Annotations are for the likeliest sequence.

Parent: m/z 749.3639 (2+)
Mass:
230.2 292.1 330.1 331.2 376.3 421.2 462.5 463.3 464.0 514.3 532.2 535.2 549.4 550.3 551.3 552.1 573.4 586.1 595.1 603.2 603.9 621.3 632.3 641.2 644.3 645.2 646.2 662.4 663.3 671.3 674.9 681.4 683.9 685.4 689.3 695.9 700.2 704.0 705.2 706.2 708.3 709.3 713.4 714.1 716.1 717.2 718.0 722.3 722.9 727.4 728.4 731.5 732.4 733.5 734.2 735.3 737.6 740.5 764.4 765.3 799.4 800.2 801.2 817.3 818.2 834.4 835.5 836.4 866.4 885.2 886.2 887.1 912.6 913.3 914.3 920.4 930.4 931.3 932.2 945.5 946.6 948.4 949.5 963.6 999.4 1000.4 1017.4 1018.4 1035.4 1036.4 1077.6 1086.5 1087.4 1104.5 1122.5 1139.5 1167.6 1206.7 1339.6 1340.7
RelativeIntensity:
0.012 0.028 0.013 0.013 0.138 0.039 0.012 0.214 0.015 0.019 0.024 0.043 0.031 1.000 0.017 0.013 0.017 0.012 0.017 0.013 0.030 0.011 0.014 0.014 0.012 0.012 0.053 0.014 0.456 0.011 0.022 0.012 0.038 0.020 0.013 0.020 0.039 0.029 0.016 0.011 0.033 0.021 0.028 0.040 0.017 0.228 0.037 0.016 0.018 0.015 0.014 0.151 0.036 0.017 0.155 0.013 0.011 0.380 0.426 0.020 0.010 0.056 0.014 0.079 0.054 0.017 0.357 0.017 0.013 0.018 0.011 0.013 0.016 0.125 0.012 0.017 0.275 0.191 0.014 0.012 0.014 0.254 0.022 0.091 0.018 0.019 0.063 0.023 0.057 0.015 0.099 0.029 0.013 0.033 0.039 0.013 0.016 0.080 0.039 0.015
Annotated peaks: 550.3 y(3), 663.3 y(4), 764.4 y(5), 740.5 precursor-H2O²⁺, 835.5 y(6), 930.4 b(8)-H2O, 948.4 b(8), 717.2 b(6)-NH3, 463.3 y(2), 734.2 b(6), 376.3 y(1), 1077.6 y(8), 963.6 y(7), 1206.7 y(9), 817.3 b(7)-H2O, 1017.4 b(9)-H2O, 1035.4 b(9), 646.2 b(5)-NH3, 535.2 b(4), 421.2 b(3), 1122.5 b(10), 683.9 y(10)²⁺, 718.0 b(6)-NH3 isotope, 1104.5 b(10)-H2O, 603.9 y(9)²⁺, 292.1 b(2), 532.2 y(3)-H2O, 949.5 b(8) isotope, 674.9 y(10)-H2O²⁺, 765.3 y(5) isotope, 836.4 y(6) isotope, 551.3 y(3) isotope, 1036.4 b(9) isotope, 735.3 b(6) isotope
Proposed sequence: MC[Carbamidomethyl]ENQATISSK[TMT6plex] (high, 99%)
Modified residues: carbamidomethylation on C2 and a TMT 6/10/11-plex tag on K11; Elemental formula: C57[13C]4H105N16[15N]O22S2; Calculated mass: 1496.7166 Da; Precursor mass error: -2.2 ppm; Cleavages seen: 10 of 10; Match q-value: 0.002; Organism: Rattus norvegicus

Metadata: Taxonomy: Rattus norvegicus. Sample details: strain: Han Wistar (RjHan:WI); time: 12 weeks on diet; diet: CDAA and CSAA animals mixed in one TMT plex. Digested with trypsin. Peptides were fragmented with CID and the spectra were recorded on Orbitrap Fusion Lumos. MS2 resolution: low (0.5 m/z tolerance).